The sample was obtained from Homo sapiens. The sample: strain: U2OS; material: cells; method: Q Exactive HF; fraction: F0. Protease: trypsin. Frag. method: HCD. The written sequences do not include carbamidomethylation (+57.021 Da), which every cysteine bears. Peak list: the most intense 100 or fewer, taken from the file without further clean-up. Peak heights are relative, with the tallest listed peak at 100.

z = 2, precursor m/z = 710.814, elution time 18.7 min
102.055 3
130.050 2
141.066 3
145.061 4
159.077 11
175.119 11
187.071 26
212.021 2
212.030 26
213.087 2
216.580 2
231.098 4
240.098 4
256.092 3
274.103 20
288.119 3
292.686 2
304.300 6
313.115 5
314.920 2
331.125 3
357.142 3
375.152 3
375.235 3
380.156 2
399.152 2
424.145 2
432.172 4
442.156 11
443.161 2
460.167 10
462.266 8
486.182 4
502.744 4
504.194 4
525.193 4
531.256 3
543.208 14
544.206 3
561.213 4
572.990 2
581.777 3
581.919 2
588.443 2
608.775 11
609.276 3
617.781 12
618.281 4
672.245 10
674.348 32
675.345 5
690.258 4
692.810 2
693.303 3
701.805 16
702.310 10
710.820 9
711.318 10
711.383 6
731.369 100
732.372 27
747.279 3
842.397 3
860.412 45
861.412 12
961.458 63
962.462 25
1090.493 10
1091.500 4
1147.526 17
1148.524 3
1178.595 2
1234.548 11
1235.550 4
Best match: GESGETEGPDSSLR (prob. 99%)
Mods: none
Monoisotopic mass: 1419.6114 Da
Bonds covered: 10 of 13
Protein: Zinc finger protein 169 (ZNF169, Q14929)
Position in protein: 141-154
Taxon: Homo sapiens
Order not fixed by the main ion series: G1-E2, P9-D10, S12-L13
Ions assigned:
m/z 102.055: E immonium
m/z 145.061: int(SG)
m/z 159.077: a(2)
m/z 175.119: y(1)
m/z 187.071: b(2)
m/z 213.087: int(PD)
m/z 231.098: int(ET)
m/z 256.092: b(3)-H2O
m/z 274.103: b(3)
m/z 288.119: int(GET)
m/z 313.115: b(4)-H2O
m/z 331.125: b(4)
m/z 357.142: int(GPDS)
m/z 375.152: int(SGET)
m/z 375.235: y(3)
m/z 399.152: int(EGPD)
m/z 432.172: a(5)
m/z 442.156: b(5)-H2O
m/z 443.161: b(5)-H2O iso1
m/z 460.167: b(5)
m/z 462.266: y(4)
m/z 543.208: b(6)-H2O
m/z 561.213: b(6)
m/z 608.775: y(12)-H2O++
m/z 609.276: y(12)-H2O++ iso1
m/z 617.781: y(12)++
m/z 618.281: y(12)++ iso1
m/z 672.245: b(7)-H2O
m/z 674.348: y(6)
m/z 675.345: y(6) iso1
m/z 690.258: b(7)
m/z 701.805: precursor-H2O++
m/z 702.310: precursor-H2O++ iso1
m/z 731.369: y(7)
m/z 732.372: y(7) iso1
m/z 747.279: b(8)
m/z 842.397: y(8)-H2O
m/z 860.412: y(8)
m/z 861.412: y(8) iso1
m/z 961.458: y(9)
m/z 962.462: y(9) iso1
m/z 1090.493: y(10)
m/z 1091.500: y(10) iso1
m/z 1147.526: y(11)
m/z 1148.524: y(11) iso1
m/z 1234.548: y(12)
m/z 1235.550: y(12) iso1